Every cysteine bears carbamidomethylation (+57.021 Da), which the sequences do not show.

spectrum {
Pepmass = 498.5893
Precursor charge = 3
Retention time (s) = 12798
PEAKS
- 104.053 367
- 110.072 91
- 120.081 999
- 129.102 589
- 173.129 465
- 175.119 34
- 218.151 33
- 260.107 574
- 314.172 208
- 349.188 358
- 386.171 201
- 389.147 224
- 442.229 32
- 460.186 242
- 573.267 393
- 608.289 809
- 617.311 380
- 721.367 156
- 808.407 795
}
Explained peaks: {"y2": 218.151, "y3": 349.188, "y5": 608.289, "y6": 721.367, "y7": 808.407, "b2": 260.107, "b3": 389.147, "b4": 460.186, "b5": 573.267, "y1-H2O": 129.102, "internal EAL": 314.172, "internal QEAL": 442.229, "immonium M": 104.053}
Putative peptide: MQEALISLMQMAK (99%)
Molecular formula: C63H112N16O19S3
Precursor mass error: +0.6 ppm
Share of listed intensity explained: 69%
Cleavages seen: 9 of 12
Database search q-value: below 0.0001
Species: Pseudomonas putida
Measured neutral mass: 1492.746 Da
Residues whose order the peaks leave open: M1-Q2, M9-Q10, A12-K13

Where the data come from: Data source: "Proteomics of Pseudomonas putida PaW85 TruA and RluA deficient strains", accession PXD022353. Sample species: Pseudomonas putida KT2440. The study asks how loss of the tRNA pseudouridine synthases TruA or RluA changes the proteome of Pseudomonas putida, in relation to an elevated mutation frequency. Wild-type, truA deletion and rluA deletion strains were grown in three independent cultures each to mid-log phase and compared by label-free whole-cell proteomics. Conditions of this sample: strain: PaW85 (KT2440 isogenic); material: whole cells; genotype: truA deletion; medium: M9 glucose + casamino acids; time: mid-log phase. The protein sample was treated with trypsin for digestion. The instrument used was LTQ Orbitrap XL.